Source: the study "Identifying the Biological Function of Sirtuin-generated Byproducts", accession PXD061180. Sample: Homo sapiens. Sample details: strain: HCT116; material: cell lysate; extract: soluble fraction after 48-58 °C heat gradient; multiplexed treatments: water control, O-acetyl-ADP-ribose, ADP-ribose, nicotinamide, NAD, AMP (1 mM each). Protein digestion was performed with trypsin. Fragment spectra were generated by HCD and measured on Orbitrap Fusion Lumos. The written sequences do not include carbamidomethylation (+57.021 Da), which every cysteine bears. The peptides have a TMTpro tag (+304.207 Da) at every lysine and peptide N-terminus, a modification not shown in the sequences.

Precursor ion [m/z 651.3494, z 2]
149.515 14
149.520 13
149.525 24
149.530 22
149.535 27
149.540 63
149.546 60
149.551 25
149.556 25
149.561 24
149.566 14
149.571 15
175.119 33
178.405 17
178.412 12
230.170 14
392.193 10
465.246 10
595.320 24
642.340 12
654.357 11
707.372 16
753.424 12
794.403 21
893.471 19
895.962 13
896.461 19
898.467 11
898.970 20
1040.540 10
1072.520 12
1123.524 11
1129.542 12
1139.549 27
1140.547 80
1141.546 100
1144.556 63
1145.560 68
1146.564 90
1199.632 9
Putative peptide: CLESVFSR - 85%
Modifications: only the fixed ones; Calculated mass: 1300.6770 Da; Share of listed intensity explained: 14%; Cleavages seen: 6 of 7; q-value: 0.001; Source protein: Interferon-related developmental regulator 2 (IFRD2, Q12894); Location: 207-214; Protein's organism: Homo sapiens; Termini: one end was not made by the enzyme
Fragment annotation:
149.515 14 unassigned
149.520 13 unassigned
149.525 24 unassigned
149.530 22 unassigned
149.535 27 unassigned
149.540 63 unassigned
149.546 60 unassigned
149.551 25 unassigned
149.556 25 unassigned
149.561 24 unassigned
149.566 14 unassigned
149.571 15 unassigned
175.119 33 y1
178.405 17 unassigned
178.412 12 unassigned
230.170 14 unassigned
392.193 10 y3-NH3
465.246 10 b1
595.320 24 y5
642.340 12 parent-H2O++
654.357 11 unassigned
707.372 16 b3
753.424 12 unassigned
794.403 21 b4
893.471 19 b5
895.962 13 unassigned
896.461 19 unassigned
898.467 11 unassigned
898.970 20 unassigned
1040.540 10 b6
1072.520 12 unassigned
1123.524 11 unassigned
1129.542 12 unassigned
1139.549 27 unassigned
1140.547 80 unassigned
1141.546 100 unassigned
1144.556 63 unassigned
1145.560 68 unassigned
1146.564 90 unassigned
1199.632 9 unassigned